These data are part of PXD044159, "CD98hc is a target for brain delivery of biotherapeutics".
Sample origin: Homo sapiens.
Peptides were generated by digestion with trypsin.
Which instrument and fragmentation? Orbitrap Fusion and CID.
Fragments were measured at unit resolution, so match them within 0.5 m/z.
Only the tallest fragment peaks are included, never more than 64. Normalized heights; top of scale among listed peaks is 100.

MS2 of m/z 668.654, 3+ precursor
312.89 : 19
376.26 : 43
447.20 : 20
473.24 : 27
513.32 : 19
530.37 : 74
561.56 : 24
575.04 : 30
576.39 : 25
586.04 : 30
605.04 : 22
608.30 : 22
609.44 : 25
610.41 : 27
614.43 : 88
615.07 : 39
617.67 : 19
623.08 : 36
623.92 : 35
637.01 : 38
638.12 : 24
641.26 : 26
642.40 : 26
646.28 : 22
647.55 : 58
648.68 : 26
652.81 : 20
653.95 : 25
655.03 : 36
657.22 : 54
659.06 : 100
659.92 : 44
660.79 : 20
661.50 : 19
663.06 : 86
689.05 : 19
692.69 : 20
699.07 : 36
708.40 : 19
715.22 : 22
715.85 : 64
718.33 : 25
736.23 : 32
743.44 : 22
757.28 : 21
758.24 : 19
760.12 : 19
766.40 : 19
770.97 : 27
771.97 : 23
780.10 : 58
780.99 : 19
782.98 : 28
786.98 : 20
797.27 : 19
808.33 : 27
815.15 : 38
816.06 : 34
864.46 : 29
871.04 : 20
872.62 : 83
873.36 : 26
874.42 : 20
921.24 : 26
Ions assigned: y_8++ = 659.06; y_13+++ or y_7-H2O++ = 614.43; y_12++ = 872.62; y_6++ = 530.37; y_9++ = 715.85; y_10++ = 780.10; y_1 = 376.26; b_13++ or y_11++ = 815.15; b_8++ = 473.24; y_13++ = 921.24; y_3 = 642.40; y_2 = 513.32
Peptide call: YPNAELAWC(+57.02)QEEHK(+229.16)
Confidence: 99%
Modified residues: carbamidomethylation on C9 and a TMT 6/10/11-plex tag on K14
Chemical formula: C86[13C]4H131N22[15N]O27S
Calculated mass: 2002.9410 Da
Intensity explained: 31%
Bond coverage: 9 of 13
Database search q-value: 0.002
Observed mass: 2002.940 Da